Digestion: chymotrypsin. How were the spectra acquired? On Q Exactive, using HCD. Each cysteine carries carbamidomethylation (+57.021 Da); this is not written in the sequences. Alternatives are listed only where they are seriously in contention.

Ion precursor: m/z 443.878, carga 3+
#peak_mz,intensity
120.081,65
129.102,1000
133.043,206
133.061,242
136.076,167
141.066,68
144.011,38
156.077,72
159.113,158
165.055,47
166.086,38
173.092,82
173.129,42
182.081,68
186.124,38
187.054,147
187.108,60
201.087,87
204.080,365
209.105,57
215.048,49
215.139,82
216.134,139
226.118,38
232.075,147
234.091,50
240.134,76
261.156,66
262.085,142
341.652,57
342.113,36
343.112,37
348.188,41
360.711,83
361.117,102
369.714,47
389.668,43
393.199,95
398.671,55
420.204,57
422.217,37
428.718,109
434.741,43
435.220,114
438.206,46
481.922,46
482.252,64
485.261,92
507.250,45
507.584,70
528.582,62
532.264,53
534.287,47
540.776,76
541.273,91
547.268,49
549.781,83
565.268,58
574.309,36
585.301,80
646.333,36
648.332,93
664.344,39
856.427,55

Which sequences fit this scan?
1) CAEIAHNVSSKN [confident, 99%]

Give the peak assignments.
133.043 → a1
133.061 → y1
159.113 → VS-CO internal
166.086 → y3-NH3++
173.092 → AE-CO internal
187.108 → VS internal
201.087 → AE internal
204.080 → a2
209.105 → AH internal
216.134 → SK internal
232.075 → b2
261.156 → y2
341.652 → b6++
348.188 → y3
361.117 → b3
389.668 → b7-H2O++
393.199 → y7++
398.671 → b7++
420.204 → y8-NH3++
422.217 → AHNV internal
428.718 → y8++
435.220 → y4
438.206 → p-NH3+++
485.261 → y9++
534.287 → y5
540.776 → y10-H2O++
541.273 → y10-NH3++
549.781 → y10++
585.301 → y11++
648.332 → y6
856.427 → y8

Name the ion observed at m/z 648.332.
m/z 648.332 is y6: the last 6 residues (NVSSKN), charge 1+.

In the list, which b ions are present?
b2, b3, b6 and b7.